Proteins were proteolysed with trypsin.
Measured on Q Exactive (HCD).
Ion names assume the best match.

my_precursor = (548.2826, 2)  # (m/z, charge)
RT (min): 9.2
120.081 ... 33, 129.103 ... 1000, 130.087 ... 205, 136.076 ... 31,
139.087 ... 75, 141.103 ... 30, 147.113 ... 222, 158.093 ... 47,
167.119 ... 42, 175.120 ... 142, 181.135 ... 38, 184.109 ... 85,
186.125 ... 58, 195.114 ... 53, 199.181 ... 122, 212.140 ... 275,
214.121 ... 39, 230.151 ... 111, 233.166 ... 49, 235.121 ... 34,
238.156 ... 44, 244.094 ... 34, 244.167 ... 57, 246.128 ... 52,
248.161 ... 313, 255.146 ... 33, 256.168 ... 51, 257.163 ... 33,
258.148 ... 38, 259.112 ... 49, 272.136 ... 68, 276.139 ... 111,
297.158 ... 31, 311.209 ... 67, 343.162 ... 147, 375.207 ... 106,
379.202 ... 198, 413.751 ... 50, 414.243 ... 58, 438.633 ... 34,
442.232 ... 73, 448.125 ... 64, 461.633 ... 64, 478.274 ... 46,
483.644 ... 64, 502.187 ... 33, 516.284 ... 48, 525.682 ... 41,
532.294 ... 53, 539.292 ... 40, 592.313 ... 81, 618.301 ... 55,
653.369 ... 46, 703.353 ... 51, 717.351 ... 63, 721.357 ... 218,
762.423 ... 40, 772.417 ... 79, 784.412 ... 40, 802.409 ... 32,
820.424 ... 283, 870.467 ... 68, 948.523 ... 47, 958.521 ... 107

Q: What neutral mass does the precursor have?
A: 1094.551 Da, found by subtracting 1.00728 from the m/z and multiplying the difference by 2.

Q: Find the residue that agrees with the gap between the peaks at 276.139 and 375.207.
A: The gap is 99.068, which matches valine (V), residue mass 99.068.

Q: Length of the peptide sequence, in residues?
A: 9 amino acid residues.

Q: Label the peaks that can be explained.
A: y_1-H2O (129.103); y_1-NH3 (130.087); y_1 (147.113); b_2-CH4SO (212.140); y_2-H2O (230.151); y_2 (248.161); b_2-NH3 (259.112); b_2 (276.139); b_3-CH4SO (311.209); internal-VEN (343.162); b_3 (375.207); y_3 (379.202); internal-VENV (442.232); y_4 (478.274); precursor-CH4SO++ (516.284); y_5 (592.313); y_6-H2O (703.353); y_6 (721.357); y_7-H2O (802.409); y_7 (820.424); y_8 (948.523)

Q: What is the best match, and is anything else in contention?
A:
1) M(+15.99)KVENVMTK	99%

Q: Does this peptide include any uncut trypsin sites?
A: The peptide has 1, after K2.